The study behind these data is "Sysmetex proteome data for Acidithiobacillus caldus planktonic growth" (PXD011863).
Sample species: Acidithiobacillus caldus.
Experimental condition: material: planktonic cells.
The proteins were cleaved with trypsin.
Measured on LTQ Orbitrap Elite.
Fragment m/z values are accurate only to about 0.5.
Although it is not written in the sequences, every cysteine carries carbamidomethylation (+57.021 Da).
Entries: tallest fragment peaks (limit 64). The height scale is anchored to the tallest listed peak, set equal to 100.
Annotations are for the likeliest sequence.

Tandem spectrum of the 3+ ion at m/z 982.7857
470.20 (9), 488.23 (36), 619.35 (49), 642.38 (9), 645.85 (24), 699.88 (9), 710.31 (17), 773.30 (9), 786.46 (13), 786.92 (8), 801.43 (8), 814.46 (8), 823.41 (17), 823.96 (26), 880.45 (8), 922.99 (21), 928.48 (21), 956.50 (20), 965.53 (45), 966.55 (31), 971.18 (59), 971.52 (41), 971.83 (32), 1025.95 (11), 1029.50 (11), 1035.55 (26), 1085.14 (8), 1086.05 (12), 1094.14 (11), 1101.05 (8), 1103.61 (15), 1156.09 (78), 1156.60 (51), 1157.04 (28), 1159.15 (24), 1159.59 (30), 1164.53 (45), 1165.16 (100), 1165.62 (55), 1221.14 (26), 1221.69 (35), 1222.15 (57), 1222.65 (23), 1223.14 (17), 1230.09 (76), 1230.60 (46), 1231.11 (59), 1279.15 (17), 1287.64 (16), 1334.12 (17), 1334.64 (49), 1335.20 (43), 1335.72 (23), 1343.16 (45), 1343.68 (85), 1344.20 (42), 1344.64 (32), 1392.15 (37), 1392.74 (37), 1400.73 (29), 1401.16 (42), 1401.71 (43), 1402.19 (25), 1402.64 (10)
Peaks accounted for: {"488.23": "y4", "619.35": "y5 +M", "1035.55": "y8 +RME", "645.85": "y11(2+) +LAA", "710.31": "y12(2+) +E", "823.41": "y14(2+) +PE", "1159.15": "y20(2+)", "773.30": "y20(3+)", "1287.64": "y22(2+) +QE", "1103.61": "b9", "699.88": "b12(2+) +PTP", "1164.53": "b20(2+)", "1230.09": "b21(2+) +M", "1343.16": "b23(2+) +PE", "470.20": "y4-18", "801.43": "b7-17", "1221.14": "b21-18(2+)", "1334.12": "b23-18(2+)", "956.50": "b17(2+) or b8-18", "1400.73": "b24(2+) or y24-18(2+)"}
Putative IDs:
#1 QMLQEMGREPTPEELAARMEMPEDK, probability 0.99
Mods: none; Calculated monoisotopic mass: 2945.3391 Da; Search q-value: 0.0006; Protein match: RNA polymerase sigma factor RpoD (rpoD, A0A1E7YWU9); Location: 481-505